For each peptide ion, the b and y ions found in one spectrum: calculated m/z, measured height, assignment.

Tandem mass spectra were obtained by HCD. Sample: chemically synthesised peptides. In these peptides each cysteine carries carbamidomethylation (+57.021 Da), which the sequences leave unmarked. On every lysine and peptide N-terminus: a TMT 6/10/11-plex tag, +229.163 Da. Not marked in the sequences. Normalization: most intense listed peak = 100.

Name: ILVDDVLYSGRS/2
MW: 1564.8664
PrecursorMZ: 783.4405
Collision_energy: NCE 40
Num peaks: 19
262.151 5 y2
319.172 14 y3
343.254 100 b1
406.204 14 y4
456.338 58 b2
555.407 19 b3
569.268 12 y5
670.434 29 b4
682.352 10 y6
730.919 4 b11 2+
781.420 72 y7
785.461 95 b5
884.529 40 b6
896.447 41 y8
997.613 18 b7
1011.474 11 y9
1110.543 12 y10
1160.676 2 b8
1223.627 20 y11

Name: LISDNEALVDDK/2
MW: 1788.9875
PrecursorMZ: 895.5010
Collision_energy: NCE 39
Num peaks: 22
343.254 98 b1
376.276 100 y1
456.338 38 b2
491.303 51 y2
543.370 10 b3
606.330 22 y3
658.397 36 b4
705.398 14 y4
772.440 9 b5
818.482 8 y5
889.519 9 y6
901.483 17 b6
972.520 18 b7
1018.562 3 y7
1085.604 11 b8
1132.605 7 y8
1184.672 4 b9
1247.632 2 y9
1299.699 5 b10
1334.664 5 y10
1414.726 3 b11
1447.748 3 y11

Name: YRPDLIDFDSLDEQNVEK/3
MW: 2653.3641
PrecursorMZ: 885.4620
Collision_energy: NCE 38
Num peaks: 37
275.171 2 b2 2+
376.276 58 y1
381.211 78 b4 2+
393.234 4 b1
437.753 10 b5 2+
494.295 9 b6 2+
505.318 76 y2
549.335 7 b2
551.808 100 b7 2+
604.387 34 y3
625.343 8 b8 2+
646.387 1 b3
682.856 92 b9 2+
718.430 37 y4
726.372 29 b10 2+
761.414 27 b4
782.914 6 b11 2+
840.428 56 b12 2+
846.488 13 y5
874.498 6 b5
890.944 3 y13 2+
904.949 14 b13 2+
968.978 9 b14 2+
975.531 11 y6
987.582 5 b6
1026.000 5 b15 2+
1090.558 12 y7
1102.609 21 b7
1203.642 2 y8
1249.678 4 b8
1290.674 4 y9
1364.705 13 b9
1405.701 1 y10
1451.737 5 b10
1552.769 1 y11
1564.821 2 b11
1679.848 4 b12

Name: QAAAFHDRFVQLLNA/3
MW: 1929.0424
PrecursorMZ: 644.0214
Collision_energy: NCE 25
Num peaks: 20
204.098 35 y2
317.182 8 y3
428.237 3 b6 2+
430.266 2 y4
485.751 2 b7 2+
538.298 4 y9 2+
558.325 3 y5
563.801 3 b8 2+
571.340 3 b4
606.828 2 y10 2+
637.336 4 b9 2+
686.870 21 b10 2+
718.409 4 b5
750.899 65 b11 2+
751.399 46 y13 2+
807.441 100 b12 2+
855.467 3 b6
863.983 81 b13 2+
921.005 4 b14 2+
1075.589 1 y9

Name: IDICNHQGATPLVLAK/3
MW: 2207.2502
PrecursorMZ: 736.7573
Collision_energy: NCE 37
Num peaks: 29
343.254 15 b1
376.276 55 y1
435.305 2 y6 2+
447.313 65 y2
458.281 37 b2
491.753 46 b6 2+
555.782 61 b7 2+
560.397 74 y3
571.365 18 b3
584.293 72 b8 2+
619.811 35 b9 2+
659.465 44 y4
670.335 12 b10 2+
682.417 2 y11 2+
718.861 5 b11 2+
731.396 28 b4
772.549 12 y5
775.403 7 b12 2+
824.938 3 b13 2+
845.439 66 b5
869.602 100 y6
970.650 16 y7
982.498 25 b6
1041.687 4 y8
1098.708 23 y9
1110.556 4 b7
1167.578 4 b8
1226.767 4 y10
1238.615 4 b9

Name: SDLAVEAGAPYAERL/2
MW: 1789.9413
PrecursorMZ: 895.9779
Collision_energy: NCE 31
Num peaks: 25
288.203 21 y2
317.202 16 b1
417.246 3 y3
432.229 100 b2
488.283 4 y4
545.313 33 b3
616.350 49 b4
651.346 1 y5
715.419 32 b5
748.399 17 y6
819.436 5 y7
830.431 17 b14 2+
844.461 30 b6
876.457 15 y8
915.498 13 b7
947.495 26 y9
972.520 15 b8
1043.557 27 b9
1076.537 18 y10
1175.605 14 y11
1246.643 16 y12
1303.673 1 b11
1359.727 18 y13
1474.754 4 y14
1503.753 1 b13

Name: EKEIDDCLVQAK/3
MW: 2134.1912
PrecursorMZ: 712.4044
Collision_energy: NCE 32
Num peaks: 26
288.189 3 y3 2+
358.739 3 b2 2+
359.213 6 b1
376.276 34 y1
423.260 25 b3 2+
447.313 56 y2
479.802 9 b4 2+
537.316 53 b5 2+
575.371 83 y3
594.829 95 b6 2+
674.440 42 y4
674.845 100 b7 2+
731.387 87 b8 2+
780.921 57 b9 2+
787.524 8 y5
844.950 25 b10 2+
880.469 7 b11 2+
889.000 4 y11 2+
947.555 17 y6
1062.582 13 y7
1073.624 6 b5
1177.608 4 y8
1188.651 8 b6
1290.693 4 y9
1348.682 4 b7
1461.766 8 b8

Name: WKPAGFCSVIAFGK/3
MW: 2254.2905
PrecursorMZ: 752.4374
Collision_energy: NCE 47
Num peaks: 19
376.276 44 y1
387.257 43 b2 2+
416.250 51 b1
433.297 100 y2
435.784 5 b3 2+
471.302 28 b4 2+
499.813 51 b5 2+
573.347 33 b6 2+
580.366 69 y3
651.403 69 y4
653.363 41 b7 2+
696.879 24 b8 2+
764.487 24 y5
773.507 35 b2
863.555 3 y6
941.597 4 b4
950.587 3 y7
998.619 7 b5
1145.687 5 b6

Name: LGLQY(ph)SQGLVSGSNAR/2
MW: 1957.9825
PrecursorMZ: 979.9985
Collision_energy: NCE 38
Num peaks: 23
175.119 72 y1
246.156 17 y2
343.254 100 b1
360.199 16 y3
400.276 93 b2
447.231 15 y4
504.252 37 y5
513.360 66 b3
591.284 53 y6
641.418 67 b4
690.353 28 y7
803.437 12 y8
860.458 38 y9
884.448 18 b5
971.480 53 b6
1075.549 28 y11
1099.539 11 b7
1156.560 33 b8
1269.644 21 b9
1318.579 8 y12
1368.713 12 b10
1559.721 5 y14
1616.743 21 y15

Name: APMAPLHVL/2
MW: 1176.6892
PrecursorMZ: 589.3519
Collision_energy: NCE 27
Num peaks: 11
231.170 2 y2
301.207 4 b1
368.229 9 y3
474.270 100 b7 2+
523.805 59 b8 2+
529.301 1 b3
578.366 4 y5
600.338 11 b4
810.474 23 b6
877.496 1 y8
947.533 1 b7

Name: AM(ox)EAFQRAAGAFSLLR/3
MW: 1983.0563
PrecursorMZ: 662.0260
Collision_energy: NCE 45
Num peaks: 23
175.119 100 y1
288.203 9 y2
301.207 28 b1
401.287 7 y3
448.243 4 b2
488.319 9 y4
531.314 3 y10 2+
540.279 1 b7 2+
577.285 12 b3
595.344 3 y11 2+
635.388 10 y5
639.827 1 b10 2+
648.322 9 b4
668.878 5 y12 2+
675.345 3 b11 2+
704.396 19 y13 2+
706.425 7 y6
763.446 26 y7
768.918 6 y14 2+
795.391 3 b5
834.483 29 y8
905.520 39 y9
1221.625 2 b9

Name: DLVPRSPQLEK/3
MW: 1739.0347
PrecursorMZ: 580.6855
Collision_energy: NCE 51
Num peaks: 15
345.197 100 b1
376.276 25 y1
405.755 6 b5 2+
422.260 1 y5 2+
458.281 92 b2
505.318 19 y2
557.350 66 b3
561.827 2 b8 2+
592.353 1 y8 2+
618.402 15 y3
654.402 3 b4
746.461 4 y4
843.514 7 y5
930.546 3 y6
994.588 1 b7

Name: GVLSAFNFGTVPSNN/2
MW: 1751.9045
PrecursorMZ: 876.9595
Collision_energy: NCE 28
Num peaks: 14
247.104 10 y2
334.136 5 y3
386.260 1 b2
431.188 100 y4
499.344 2 b3
530.257 4 y5
586.376 2 b4
657.413 5 b5
804.482 5 b6
918.525 9 b7
1065.593 6 b8
1122.615 3 b9
1223.662 16 b10
1322.731 43 b11

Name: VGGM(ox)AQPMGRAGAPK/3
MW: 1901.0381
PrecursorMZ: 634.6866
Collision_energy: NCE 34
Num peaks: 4
329.239 100 b1
473.328 100 y2
656.872 50 y11 2+
672.424 50 y5